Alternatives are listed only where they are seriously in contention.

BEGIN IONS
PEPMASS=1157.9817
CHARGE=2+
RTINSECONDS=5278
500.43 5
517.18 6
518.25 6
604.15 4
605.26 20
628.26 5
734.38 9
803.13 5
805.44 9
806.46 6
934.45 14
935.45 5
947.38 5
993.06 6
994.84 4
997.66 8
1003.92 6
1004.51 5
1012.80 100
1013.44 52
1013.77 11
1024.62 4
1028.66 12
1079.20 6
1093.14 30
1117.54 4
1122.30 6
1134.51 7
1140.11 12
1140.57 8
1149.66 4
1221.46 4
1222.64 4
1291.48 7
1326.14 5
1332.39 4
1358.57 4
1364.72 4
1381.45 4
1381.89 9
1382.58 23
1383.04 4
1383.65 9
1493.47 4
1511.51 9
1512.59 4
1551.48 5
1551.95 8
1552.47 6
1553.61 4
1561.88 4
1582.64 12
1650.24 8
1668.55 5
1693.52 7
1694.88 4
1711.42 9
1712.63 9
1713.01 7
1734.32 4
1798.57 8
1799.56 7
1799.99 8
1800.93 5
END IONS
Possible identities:
1) MC[Carbamidomethyl]PQSC[Carbamidomethyl]GIC[Carbamidomethyl]SSLEAESKEEL: 0.99
Mods: carbamidomethylation on C2, carbamidomethylation on C6 and carbamidomethylation on C9
Calculated monoisotopic mass: 2313.9586 Da
Matched intensity: 37%
Cleavages seen: 10 of 19
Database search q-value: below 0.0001
Protein: ShKT domain-containing protein (AB1Y20_010898, A0AB34IT45)
Organism: Prymnesium parvum
Precursor neutral mass: 2313.949 Da
Stretches of unproven order: M1-C2, P3-Q4, G7-I8, C9-S10, S11-E13, K17-L20
Identified fragments: 518.25: y4, 605.26: y5, 734.38: y6, 805.44: y7, 1134.51: y10, 1381.89: y12, 1551.95: y14, 1798.57: y16, 1012.80: y18++, 517.18: b4, 604.15: b5, 1117.54: y10-NH3, 1694.88: y15-NH3, 1493.47: b13-NH3, 934.45: y8 or b8, 806.46: y7 isotope, 1799.56: y16 isotope

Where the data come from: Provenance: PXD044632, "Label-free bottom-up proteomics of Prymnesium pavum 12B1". Derived from Prymnesium parvum. The sample: strain: 12B1; material: lyophilized cell pellet; extract: tryptic peptides (urea/SDS lysate). The digest was prepared with trypsin. Precursors were fragmented using CID; instrument: Orbitrap Fusion. Fragment m/z values are accurate only to about 0.5.